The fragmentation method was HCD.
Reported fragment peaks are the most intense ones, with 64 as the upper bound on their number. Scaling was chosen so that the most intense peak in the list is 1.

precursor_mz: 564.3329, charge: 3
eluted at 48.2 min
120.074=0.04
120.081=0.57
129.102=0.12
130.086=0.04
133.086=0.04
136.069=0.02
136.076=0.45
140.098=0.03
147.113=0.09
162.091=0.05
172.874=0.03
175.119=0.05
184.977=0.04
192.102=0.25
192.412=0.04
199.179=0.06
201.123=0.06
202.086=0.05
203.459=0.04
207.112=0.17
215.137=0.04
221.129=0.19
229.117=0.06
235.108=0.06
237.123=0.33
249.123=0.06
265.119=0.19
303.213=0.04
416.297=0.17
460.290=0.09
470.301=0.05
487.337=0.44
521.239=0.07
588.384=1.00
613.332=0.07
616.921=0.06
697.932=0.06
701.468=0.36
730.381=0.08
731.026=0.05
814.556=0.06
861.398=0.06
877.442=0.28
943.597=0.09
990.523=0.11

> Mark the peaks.
588.384 y5, 136.076 imm Y, 487.337 y4, 701.468 y6, 237.123 a2, 877.442 b7, 265.119 b2, 416.297 y3, 129.102 y1-H2O, 990.523 b8, 147.113 y1, 943.597 y8, 521.239 b4, 814.556 y7, 201.123 internal VE-CO, 229.117 internal VE, 470.301 internal KVEI, 303.213 y2, 215.137 internal LT, 130.086 y1-NH3

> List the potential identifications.
- YTQQKVEILTALRK (99%)